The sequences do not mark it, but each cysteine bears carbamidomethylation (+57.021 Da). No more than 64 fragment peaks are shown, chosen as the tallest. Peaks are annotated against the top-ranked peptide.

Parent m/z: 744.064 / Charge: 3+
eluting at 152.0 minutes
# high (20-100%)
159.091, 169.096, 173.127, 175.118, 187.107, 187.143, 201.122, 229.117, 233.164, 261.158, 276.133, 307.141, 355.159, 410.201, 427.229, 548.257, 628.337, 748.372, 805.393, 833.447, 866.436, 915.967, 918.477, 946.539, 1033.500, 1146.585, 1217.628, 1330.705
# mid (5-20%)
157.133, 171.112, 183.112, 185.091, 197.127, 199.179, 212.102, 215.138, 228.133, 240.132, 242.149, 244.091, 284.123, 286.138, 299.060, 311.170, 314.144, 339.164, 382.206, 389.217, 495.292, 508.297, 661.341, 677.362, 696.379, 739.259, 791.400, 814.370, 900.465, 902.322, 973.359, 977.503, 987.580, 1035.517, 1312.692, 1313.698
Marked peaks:
- y1, 175.118
- y4, 548.257
- y5, 661.341
- y6, 748.372
- y7, 805.393
- y8, 918.477
- y9, 1033.500
- y10, 1146.585
- y11, 1217.628
- y12, 1330.705
- b2, 261.158
- b3, 389.217
- b7, 900.465
- b11, 1312.692
- b15-17(2+), 833.447
- a2, 233.164
- int. DLG, 286.138
- b11 isotope, 1313.698
ID: LFQFVQHLALDLGSLNMQR
Confidence: very strong
Alternative assignments: nothing close
Modified residues: none
Molecular formula: C101H160N28O27S
Matched intensity: 38%
Backbone bonds with an ion: 12 of 18
Order not shown by the fragments: L1-F2, F4-H7, N16-Q18

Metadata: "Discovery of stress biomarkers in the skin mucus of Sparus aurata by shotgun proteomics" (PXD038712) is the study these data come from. Species sampled: Sparus aurata. Digested with trypsin. Tandem mass spectra were obtained on Q Exactive.